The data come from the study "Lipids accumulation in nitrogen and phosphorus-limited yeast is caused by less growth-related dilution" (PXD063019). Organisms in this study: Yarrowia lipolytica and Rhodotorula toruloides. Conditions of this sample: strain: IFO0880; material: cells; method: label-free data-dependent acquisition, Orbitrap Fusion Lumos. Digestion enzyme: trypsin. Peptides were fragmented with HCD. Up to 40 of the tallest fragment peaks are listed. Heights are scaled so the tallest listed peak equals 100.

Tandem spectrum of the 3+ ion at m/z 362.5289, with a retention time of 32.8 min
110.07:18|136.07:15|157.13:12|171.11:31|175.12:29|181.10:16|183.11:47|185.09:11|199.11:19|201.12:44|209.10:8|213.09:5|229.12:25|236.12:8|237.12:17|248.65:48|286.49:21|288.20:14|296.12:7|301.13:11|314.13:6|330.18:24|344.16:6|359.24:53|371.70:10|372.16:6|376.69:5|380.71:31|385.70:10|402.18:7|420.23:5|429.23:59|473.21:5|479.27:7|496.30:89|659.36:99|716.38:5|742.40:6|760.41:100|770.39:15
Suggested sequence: LDPTYHALR
Posterior probability: 99%
Other possibilities: n/a
Elemental formula: C49H76N14O14
Calculated mass: 1084.5665 Da
Error: -1.5 ppm
Explained intensity: 87%
Bond coverage: 7 of 8
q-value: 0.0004
Neutral mass: 1084.565 Da
Residues whose order the peaks leave open: L1-D2
Peak identities: 110.07: imm(H); 136.07: imm(Y); 171.11: internal PT-CO; 175.12: y(1); 181.10: internal PT-H2O; 185.09: internal DP-CO; 199.11: internal PT; 201.12: a(2); 209.10: internal HA; 213.09: internal DP; 229.12: b(2); 248.65: y(4)^2+; 286.49: y(7)^3+; 288.20: y(2); 296.12: internal DPT-H2O; 301.13: internal YH; 314.13: internal DPT; 330.18: y(5)^2+; 359.24: y(3); 371.70: y(6)-H2O^2+; 372.16: internal YHA; 380.71: y(6)^2+; 402.18: internal TYH; 420.23: y(7)-H2O^2+; 429.23: y(7)^2+; 473.21: internal TYHA; 479.27: y(4)-NH3; 496.30: y(4); 659.36: y(5); 742.40: y(6)-H2O; 760.41: y(6)